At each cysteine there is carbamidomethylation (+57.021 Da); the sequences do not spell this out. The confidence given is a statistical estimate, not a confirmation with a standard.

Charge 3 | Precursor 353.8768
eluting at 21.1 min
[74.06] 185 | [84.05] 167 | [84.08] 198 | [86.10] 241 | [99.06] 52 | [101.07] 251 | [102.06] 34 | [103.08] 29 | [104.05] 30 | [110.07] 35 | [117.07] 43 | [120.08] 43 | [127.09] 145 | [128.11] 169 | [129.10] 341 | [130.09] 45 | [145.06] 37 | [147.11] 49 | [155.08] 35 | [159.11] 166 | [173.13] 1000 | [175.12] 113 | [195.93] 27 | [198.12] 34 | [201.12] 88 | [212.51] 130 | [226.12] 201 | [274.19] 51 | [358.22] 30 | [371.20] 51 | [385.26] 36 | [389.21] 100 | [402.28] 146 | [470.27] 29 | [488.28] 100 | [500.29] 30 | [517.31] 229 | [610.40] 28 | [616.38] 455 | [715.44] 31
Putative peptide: TVGSVVDRVK
How sure: almost certain
Modified residues: none
Mass error: +0.2 ppm
Share of listed intensity explained: 58%
Bond coverage: 6 of 9
Observed mass: 1058.609 Da
Stretches of unproven order: T1-V2, G3-S4, R8-V9
Labelled peaks:
74.06 y1++
84.08 immonium K-NH3
117.07 internal GS-CO
129.10 y1-H2O
130.09 y1-NH3
145.06 internal GS
147.11 y1
173.13 a2
201.12 b2
358.22 y6++
371.20 internal VDR
385.26 y3-NH3
402.28 y3
470.27 internal VVDR
500.29 y4-NH3
517.31 y4
616.38 y5
715.44 y6

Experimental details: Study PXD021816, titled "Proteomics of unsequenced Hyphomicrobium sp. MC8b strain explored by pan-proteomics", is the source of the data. The origin of the sample is Hyphomicrobium sp. MC8b. Differential label-free shotgun proteomics of the unsequenced dichloromethane-degrading bacterium Hyphomicrobium sp. MC8b grown with dichloromethane or methanol as sole carbon source (five biological replicates each in the study), searched against a pan-proteome database of 13 Hyphomicrobium genomes. The aim was to identify proteins needed for dichloromethane degradation, notably the DcmA dehalogenase. The sample: strain: MC8b; material: cells; medium: mineral minimal medium; time: exponential phase; genome: PRJEB40967. Enzyme: trypsin. Run on Q Exactive HF.